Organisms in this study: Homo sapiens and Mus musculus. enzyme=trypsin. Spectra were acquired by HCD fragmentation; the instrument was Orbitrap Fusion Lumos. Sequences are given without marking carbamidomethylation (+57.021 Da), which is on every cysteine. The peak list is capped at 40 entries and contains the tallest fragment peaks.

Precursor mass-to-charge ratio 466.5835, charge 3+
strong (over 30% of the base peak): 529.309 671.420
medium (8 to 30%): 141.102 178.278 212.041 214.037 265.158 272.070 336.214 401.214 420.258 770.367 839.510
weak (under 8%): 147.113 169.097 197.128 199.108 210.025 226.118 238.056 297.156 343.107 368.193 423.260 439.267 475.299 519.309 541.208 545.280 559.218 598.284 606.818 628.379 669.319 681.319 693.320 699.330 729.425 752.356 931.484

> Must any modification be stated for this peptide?
The answer is no.

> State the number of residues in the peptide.
Number of residues: 13.

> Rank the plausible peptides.
1. APQAVSDTVPERK (99%)

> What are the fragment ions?
141.102 = a2+; 147.113 = y1+; 169.097 = b2+; 197.128 = int(VP); 226.118 = int(PQ); 265.158 = y4++; 297.156 = b3+; 368.193 = b4+; 529.309 = y4+; 598.284 = int(PQAVSD); 606.818 = y11-NH3++; 628.379 = y5+; 669.319 = b7+; 729.425 = y6+; 752.356 = b8-H2O+; 770.367 = b8+; 931.484 = y8+

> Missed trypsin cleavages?
Missed cleavages: 1; C-terminal to R12.